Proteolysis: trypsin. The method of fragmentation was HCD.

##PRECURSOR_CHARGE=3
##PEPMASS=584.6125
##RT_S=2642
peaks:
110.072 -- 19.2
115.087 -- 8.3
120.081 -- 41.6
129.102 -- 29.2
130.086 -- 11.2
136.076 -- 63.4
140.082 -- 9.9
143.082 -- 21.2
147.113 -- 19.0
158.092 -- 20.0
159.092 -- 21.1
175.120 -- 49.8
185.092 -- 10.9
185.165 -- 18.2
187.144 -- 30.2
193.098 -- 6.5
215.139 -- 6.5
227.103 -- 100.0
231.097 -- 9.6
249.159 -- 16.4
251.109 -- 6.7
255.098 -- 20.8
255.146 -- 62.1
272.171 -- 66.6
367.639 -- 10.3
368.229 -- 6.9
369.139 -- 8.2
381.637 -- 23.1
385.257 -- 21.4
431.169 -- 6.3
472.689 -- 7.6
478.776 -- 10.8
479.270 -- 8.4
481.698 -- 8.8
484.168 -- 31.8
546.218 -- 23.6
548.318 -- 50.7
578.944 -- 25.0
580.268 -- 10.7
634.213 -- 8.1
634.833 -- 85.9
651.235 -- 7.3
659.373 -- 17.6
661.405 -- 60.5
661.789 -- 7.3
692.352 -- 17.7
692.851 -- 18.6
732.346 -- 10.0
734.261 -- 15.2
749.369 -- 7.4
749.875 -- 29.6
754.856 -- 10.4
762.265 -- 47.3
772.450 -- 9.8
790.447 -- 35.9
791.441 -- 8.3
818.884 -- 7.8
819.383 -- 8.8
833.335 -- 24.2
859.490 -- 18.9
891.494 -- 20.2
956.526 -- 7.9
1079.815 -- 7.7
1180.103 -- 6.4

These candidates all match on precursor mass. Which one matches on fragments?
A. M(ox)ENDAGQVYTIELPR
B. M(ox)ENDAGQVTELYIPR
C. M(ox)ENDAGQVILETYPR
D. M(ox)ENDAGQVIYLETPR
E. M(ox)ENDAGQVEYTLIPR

Candidate B: M(ox)ENDAGQVTELYIPR.

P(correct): 0.99
Ions assigned: 136.076 = imm. Y, 158.092 = y1-NH3, 175.120 = y1, 255.146 = y2-NH3, 272.171 = y2, 368.229 = y3-NH3, 385.257 = y3, 548.318 = y4, 578.944 = precursor-NH3^3, 634.213 = b6, 661.405 = y5, 762.265 = b7, 790.447 = y6, 891.494 = y7